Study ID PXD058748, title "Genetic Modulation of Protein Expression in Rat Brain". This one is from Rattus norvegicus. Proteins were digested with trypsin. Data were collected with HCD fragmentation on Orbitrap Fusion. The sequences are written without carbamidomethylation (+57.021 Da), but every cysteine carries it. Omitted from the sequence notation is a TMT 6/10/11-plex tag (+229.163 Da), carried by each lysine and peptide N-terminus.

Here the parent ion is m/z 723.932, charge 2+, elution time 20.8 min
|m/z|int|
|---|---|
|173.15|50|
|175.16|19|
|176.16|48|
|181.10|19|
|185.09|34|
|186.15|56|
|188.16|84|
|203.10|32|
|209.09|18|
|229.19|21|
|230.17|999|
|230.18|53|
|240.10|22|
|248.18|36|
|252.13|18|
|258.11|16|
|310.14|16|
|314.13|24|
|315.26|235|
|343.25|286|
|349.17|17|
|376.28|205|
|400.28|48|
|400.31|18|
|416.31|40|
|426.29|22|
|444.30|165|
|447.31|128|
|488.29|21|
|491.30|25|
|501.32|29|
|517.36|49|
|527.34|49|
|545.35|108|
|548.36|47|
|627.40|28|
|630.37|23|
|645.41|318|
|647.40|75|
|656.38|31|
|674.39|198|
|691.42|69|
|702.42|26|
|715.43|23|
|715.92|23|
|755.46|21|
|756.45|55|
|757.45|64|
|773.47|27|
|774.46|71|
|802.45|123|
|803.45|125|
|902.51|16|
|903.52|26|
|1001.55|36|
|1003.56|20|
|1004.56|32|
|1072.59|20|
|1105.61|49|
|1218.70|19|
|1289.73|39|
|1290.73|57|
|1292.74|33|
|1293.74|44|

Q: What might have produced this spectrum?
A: LTTEQPTAK (99%)

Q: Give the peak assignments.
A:
185.09  int(TT-H2O)
203.10  int(TT)
230.17  tag ion
240.10  int(EQ-H2O)
258.11  int(EQ)
315.26  a1
343.25  b1
376.28  y1
416.31  a2
426.29  b2-H2O
444.30  b2
447.31  y2
517.36  a3
527.34  b3-H2O
545.35  b3
548.36  y3
627.40  y4-H2O
645.41  y4
656.38  b4-H2O
674.39  b4
755.46  y5-H2O
756.45  y5-NH3
773.47  y5
774.46  a5
802.45  b5
803.45  b5 iso1
902.51  y6
1003.56  y7